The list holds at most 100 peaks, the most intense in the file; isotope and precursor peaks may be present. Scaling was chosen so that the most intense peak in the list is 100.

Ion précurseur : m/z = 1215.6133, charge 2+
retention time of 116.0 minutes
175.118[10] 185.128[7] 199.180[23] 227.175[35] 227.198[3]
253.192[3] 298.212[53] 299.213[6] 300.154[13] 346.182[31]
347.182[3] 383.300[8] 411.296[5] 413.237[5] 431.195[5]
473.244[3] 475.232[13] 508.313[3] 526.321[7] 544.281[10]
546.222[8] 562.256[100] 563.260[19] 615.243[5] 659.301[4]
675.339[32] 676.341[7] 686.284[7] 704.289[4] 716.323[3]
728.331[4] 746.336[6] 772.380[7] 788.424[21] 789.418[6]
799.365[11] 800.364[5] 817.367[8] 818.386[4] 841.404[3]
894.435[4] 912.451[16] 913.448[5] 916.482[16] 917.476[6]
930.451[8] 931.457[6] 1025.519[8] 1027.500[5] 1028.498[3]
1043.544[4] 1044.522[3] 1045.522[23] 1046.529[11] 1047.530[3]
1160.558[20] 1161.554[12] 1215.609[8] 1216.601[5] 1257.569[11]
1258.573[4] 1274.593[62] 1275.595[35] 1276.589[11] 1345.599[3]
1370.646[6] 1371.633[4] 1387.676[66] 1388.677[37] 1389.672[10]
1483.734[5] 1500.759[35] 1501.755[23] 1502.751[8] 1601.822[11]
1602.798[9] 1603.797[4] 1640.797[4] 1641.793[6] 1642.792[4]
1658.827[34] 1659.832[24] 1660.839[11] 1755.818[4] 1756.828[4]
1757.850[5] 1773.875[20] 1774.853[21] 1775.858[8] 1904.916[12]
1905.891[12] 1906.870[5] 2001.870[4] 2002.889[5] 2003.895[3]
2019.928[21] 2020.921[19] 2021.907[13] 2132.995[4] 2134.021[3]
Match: LIAIDMDGTLLNDEQLISEGNR
P(correct): 99%
Runners-up: none close
Mods: none | Molecular formula: C102H172N28O38S | Bonds covered: 17 of 21 | Source protein: Phosphoglycolate phosphatase (BATR1942_20735, A0ABM5M4H1) | Taxon: Bacillus atrophaeus | Neutral mass: 2429.212 Da
Fragment annotation:
y1: 175.118
y3: 346.182
y5: 562.256
y6: 675.339
y7: 788.424
y8: 916.482
y9: 1045.522
y10: 1160.558
y11: 1274.593
y12: 1387.676
y13: 1500.759
y14: 1601.822
y15: 1658.827
y18: 2019.928
y19: 2132.995
b2: 227.175
b3: 298.212
b4: 411.296
b5: 526.321
b7: 772.380
b9: 930.451
b10: 1043.544
y11-NH3: 1257.569
y12-NH3: 1370.646
y13-NH3: 1483.734
y15-NH3: 1641.793
y18-NH3: 2002.889
b5-H2O: 508.313
b9-H2O: 912.451
a2: 199.180
a4: 383.300
precursor++: 1215.609
internal IA: 185.128
internal AID: 300.154
internal IAID: 413.237
internal AIDM: 431.195
b3 isotope: 299.213
y3 isotope: 347.182
y5 isotope: 563.260
y6 isotope: 676.341
b9-H2O isotope: 913.448
b9 isotope: 931.457
y9 isotope: 1046.529
y9 2nd isotope: 1047.530
y10 isotope: 1161.554
y11-NH3 isotope: 1258.573
y11 isotope: 1275.595
y11 2nd isotope: 1276.589
y12 isotope: 1388.677
y12 2nd isotope: 1389.672
y13 isotope: 1501.755
y13 2nd isotope: 1502.751
y15-NH3 isotope: 1642.792
y15 isotope: 1659.832
y15 2nd isotope: 1660.839
y18-NH3 isotope: 2003.895
y18 isotope: 2020.921
y18 2nd isotope: 2021.907

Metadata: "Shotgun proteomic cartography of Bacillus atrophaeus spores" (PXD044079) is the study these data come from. Sample origin: Bacillus atrophaeus ATCC 9372. Sample conditions: strain: ATCC 9372; material: spores; extract: SDS-PAGE single band, trypsin digest. Digestion of the proteins employed trypsin. Recorded on Q Exactive HF.